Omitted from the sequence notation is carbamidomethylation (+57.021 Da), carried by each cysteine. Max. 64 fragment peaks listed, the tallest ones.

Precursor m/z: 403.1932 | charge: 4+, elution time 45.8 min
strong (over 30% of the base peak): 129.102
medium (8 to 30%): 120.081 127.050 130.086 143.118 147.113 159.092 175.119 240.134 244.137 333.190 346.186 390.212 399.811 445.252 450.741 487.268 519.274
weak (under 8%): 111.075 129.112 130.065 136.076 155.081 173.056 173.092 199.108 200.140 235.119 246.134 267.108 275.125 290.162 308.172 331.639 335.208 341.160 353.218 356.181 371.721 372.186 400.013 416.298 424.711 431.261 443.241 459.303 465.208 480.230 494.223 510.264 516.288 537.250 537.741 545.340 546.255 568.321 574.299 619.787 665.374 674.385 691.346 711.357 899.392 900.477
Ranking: {"AKGDFNEHHSPGWK": "99%"}
Precursor error: +0.2 ppm; Explained intensity: 56%; Cleavages seen: 10 of 13; Source protein: Anticodon-binding domain-containing protein (NEMVEDRAFT_v1g215599, A7SPW1); Neutral mass: 1608.744 Da
Identified fragments: y1-H2O = 129.102, b3-H2O++ = 120.081, y4 = 487.268, y1 = 147.113, Imm-W = 159.092, y4++ = 244.137, y1-NH3 = 130.086, y2 = 333.190, y3 = 390.212, b3-NH3 = 240.134, y5 = 574.299, y7++ = 424.711, y10++ = 619.787, y9++ = 546.255, y6++ = 356.181, internal PGW = 341.160, y6 = 711.357, b4 = 372.186, y8-H2O++ = 480.230, b2 = 200.140, b8 = 899.392, y9-H2O++ = 537.250, y9-NH3++ = 537.741

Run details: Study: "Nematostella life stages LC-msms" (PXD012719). The sample was obtained from Nematostella vectensis. Digested with trypsin. The fragmentation method was HCD, and the measurements were made on Q Exactive.